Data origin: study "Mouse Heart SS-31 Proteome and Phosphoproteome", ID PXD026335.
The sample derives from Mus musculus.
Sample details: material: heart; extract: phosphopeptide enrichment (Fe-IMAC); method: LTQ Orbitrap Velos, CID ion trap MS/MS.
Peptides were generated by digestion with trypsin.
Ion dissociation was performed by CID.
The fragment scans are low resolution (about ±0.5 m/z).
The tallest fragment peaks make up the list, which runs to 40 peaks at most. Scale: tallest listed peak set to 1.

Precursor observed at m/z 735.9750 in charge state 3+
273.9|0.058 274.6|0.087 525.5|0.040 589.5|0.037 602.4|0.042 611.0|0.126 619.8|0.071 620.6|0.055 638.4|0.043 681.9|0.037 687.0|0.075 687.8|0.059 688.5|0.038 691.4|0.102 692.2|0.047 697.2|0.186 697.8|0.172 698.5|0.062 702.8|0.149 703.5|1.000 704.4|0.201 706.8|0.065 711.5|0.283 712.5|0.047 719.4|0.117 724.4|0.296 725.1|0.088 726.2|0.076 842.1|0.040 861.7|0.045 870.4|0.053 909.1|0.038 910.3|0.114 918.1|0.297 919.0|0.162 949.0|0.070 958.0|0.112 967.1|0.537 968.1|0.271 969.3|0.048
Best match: RVMHTQC[+57.0215]HSTPDS[+79.9663]AEDVR 0.70; else RVMHTQC[+57.0215]HST[+79.9663]PDSAEDVR 0.05
The site of the modification is ambiguous.
Precursor neutral mass: 2204.903 Da
Matched peaks (top candidate):
mz,ion
703.5,parent-H3PO4 3+
967.1,b16 2+
918.1,b16-H3PO4 2+
611.0,b10-H2O 2+
910.3,y15 2+
958.0,b16-H2O 2+
619.8,b10 2+
870.4,y8-H3PO4
861.7,y15-H3PO4 2+
842.1,y14 2+
589.5,y5